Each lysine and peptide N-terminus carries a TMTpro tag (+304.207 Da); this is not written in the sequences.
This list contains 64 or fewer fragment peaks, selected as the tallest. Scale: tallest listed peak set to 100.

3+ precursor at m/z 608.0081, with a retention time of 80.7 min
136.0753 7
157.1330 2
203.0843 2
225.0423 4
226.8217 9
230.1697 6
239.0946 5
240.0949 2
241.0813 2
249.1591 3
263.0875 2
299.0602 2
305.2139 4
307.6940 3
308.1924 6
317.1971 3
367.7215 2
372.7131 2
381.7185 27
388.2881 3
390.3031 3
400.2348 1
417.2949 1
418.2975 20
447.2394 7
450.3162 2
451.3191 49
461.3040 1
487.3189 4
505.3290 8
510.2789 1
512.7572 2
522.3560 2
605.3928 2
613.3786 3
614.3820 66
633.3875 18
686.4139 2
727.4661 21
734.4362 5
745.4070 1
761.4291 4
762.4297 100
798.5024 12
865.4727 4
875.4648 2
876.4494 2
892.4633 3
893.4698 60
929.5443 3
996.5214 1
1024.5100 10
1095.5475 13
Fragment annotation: b4 = 762.4297 | y2 = 614.3820 | b5 = 893.4698 | y1 = 451.3191 | y3 = 727.4661 | b1 = 418.2975 | b3 = 633.3875 | b7 = 1095.5475 | y4 = 798.5024 | b6 = 1024.5100 | b2 = 505.3290 | imm Y = 136.0753 | a4 = 734.4362 | cleaved tag = 305.2139 | a5 = 865.4727 | b2-H2O = 487.3189 | y5 = 929.5443 | y2^2 = 307.6940 | a1 = 390.3031 | a3 = 605.3928 | MA internal = 203.0843 | b5-H2O = 875.4648 | b5-NH3 = 876.4494 | MM internal = 263.0875 | b4-NH3 = 745.4070 | a6 = 996.5214
Top hit: ISQEMMALYK, 0.99
PTMs: only the fixed ones
Chemical formula: C69[13C]14H138N14[15N]4O22S2
Calculated monoisotopic mass: 1821.0026 Da
Share of listed intensity explained: 80%
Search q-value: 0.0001
Order not shown by the fragments: none

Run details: Cleavage enzyme: trypsin. MS used: Orbitrap Fusion Lumos.